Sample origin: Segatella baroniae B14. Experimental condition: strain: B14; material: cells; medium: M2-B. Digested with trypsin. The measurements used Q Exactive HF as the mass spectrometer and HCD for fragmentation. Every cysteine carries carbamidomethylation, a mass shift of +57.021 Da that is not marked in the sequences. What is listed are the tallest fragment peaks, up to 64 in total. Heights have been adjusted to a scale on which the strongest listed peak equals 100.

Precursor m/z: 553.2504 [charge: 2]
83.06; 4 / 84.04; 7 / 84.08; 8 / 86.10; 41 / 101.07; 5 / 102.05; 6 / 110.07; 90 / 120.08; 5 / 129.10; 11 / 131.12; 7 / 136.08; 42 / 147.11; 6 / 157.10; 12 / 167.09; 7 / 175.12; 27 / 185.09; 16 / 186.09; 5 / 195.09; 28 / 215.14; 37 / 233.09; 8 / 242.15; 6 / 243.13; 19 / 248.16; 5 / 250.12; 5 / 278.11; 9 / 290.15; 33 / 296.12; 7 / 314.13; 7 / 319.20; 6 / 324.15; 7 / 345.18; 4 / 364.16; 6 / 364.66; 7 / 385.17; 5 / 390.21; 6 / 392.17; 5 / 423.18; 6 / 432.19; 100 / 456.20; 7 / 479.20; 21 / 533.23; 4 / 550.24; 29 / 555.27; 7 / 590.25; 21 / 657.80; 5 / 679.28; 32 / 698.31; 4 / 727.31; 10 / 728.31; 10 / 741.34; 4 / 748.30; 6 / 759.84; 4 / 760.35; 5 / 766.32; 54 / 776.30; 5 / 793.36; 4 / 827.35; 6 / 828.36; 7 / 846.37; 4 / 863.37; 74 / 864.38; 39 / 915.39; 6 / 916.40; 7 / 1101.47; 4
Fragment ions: 84.04 [imm E-H2O] | 86.10 [imm L/I] | 102.05 [imm E] | 157.10 [int. PS-CO] | 175.12 [y1] | 185.09 [int. PS] | 215.14 [a2] | 243.13 [b2] | 296.12 [int. EPS-H2O] | 314.13 [int. EPS] | 385.17 [int. PSEA] | 392.17 [y3] | 423.18 [y8-H2O 2+] | 432.19 [y8 2+] | 479.20 [y4] | 550.24 [y5] | 679.28 [y6] | 748.30 [y7-H2O] | 766.32 [y7] | 863.37 [y8]
Best hit: LEPSEASGCR
Assignment confidence: 99%
Modified residues: only the fixed ones
Molecular formula: C43H72N14O18S
Calculated mass: 1104.4870 Da
Precursor mass error: -0.7 ppm
Bond coverage: 7 of 9
Protein: Beta-galactosidase (PBR_1218, D8DV18)
Protein positions: 76-85
Residues the ladder does not order: L1-E2, G8-C9
Another precursor seems to contribute: HGFGGVGQSTHGQDDR/3 at m/z 552.25, with 195.09 [b2] | 290.15 [y2] | 456.20 [b5] | 533.23 [y4] | 590.25 [y5] | 727.31 [y6] | 828.36 [y7] | 915.39 [y8]